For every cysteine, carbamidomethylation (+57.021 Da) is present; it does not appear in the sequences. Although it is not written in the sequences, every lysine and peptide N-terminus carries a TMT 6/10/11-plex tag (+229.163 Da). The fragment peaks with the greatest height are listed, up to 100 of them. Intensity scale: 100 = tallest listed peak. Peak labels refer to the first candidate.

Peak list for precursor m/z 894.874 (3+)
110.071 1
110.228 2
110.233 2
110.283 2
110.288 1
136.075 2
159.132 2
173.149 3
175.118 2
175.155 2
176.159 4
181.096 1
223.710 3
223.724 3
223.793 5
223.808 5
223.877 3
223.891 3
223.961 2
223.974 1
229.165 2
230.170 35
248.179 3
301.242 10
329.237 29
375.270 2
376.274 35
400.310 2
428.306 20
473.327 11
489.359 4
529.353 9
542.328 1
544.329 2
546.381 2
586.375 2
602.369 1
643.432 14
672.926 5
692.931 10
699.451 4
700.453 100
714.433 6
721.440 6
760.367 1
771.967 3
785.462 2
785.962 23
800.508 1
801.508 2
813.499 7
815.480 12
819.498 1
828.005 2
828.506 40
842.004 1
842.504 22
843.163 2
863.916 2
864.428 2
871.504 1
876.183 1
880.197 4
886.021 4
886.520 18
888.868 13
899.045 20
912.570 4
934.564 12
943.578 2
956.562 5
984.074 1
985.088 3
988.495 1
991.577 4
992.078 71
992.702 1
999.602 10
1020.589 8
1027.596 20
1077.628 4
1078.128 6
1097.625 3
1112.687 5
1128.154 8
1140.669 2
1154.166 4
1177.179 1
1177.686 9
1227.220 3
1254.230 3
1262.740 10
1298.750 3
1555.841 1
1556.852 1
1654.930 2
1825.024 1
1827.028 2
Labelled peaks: 230.170: cleaved tag; 301.242: a1; 329.237: b1; 376.274: y1; 400.310: a2; 428.306: b2; 489.359: y2; 529.353: b3; 544.329: internal KGE; 546.381: y3; 586.375: b4; 643.432: y4; 692.931: b9(2+); 700.453: y5; 714.433: b5; 721.440: b10(2+); 785.462: y19(3+); 785.962: b11(2+); 813.499: b6; 815.480: y6; 819.498: y12-18(2+); 828.506: y12(2+); 842.504: b12(2+); 886.021: y13(2+); 886.520: y7; 888.868: precursor-18(3+); 899.045: b13(2+); 912.570: b7; 934.564: b14(2+); 985.088: y15(2+); 992.078: b15(2+); 999.602: y8; 1020.589: b16(2+); 1027.596: b8; 1077.628: y17(2+); 1078.128: y17(2+) iso1; 1097.625: b18(2+); 1112.687: y9; 1128.154: y18(2+); 1154.166: b19(2+); 1177.686: y19(2+); 1298.750: y11
Best hit: VVTGQVVDKGEILADGPGIK (confident, 99%)
Theoretical neutral mass: 2681.5936 Da
Intensity explained: 81%
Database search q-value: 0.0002
From protein: DNA-directed RNA polymerase subunit beta (rpoB, A0ABX6NLD5)
Protein positions: 771-790
Protein's organism: Oceanidesulfovibrio marinus
Order taken from the database: none

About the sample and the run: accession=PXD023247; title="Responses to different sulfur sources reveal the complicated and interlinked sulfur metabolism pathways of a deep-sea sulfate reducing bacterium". Sample: Oceanidesulfovibrio marinus. The sample: run type: fraction series; strain: CS1; material: cells. Protein digestion was performed with trypsin. The mass spectrometer used was Q Exactive Plus, with HCD as the fragmentation method.